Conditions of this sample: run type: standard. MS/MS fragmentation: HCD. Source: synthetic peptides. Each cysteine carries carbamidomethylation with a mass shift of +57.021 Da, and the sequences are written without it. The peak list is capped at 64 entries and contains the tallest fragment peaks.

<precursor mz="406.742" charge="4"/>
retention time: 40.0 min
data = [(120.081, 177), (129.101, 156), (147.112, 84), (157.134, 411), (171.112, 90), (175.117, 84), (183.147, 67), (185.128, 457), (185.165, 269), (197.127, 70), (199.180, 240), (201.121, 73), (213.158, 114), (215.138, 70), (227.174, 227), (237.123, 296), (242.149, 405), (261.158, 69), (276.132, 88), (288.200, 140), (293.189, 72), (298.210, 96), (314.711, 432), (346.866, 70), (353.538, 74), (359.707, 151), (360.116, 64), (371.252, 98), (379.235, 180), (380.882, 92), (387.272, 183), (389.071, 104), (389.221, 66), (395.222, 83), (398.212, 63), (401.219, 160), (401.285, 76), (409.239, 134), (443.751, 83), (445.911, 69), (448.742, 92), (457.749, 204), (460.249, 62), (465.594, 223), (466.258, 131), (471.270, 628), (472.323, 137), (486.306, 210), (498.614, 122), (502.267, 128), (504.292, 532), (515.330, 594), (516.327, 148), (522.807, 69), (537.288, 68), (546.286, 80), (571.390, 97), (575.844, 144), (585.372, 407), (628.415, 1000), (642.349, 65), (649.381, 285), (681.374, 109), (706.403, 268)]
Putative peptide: IVNFSRLIFHHLK, secure, 98%
PTMs: none; Elemental formula: C78H122N22O16; Calculated mass: 1622.9409 Da; Share of listed intensity explained: 24%; Bond coverage: 6 of 12; Precursor neutral mass: 1622.939 Da; Order not shown by the fragments: S5-I8, F9-L12
Labelled peaks:
471.270  y11+++
504.292  y12+++
649.381  y10++
185.165  a2
706.403  y11++
120.081  immonium F
129.101  y1-H2O
575.844  y9++
213.158  b2
681.374  y5
147.112  y1
389.221  y6-NH3++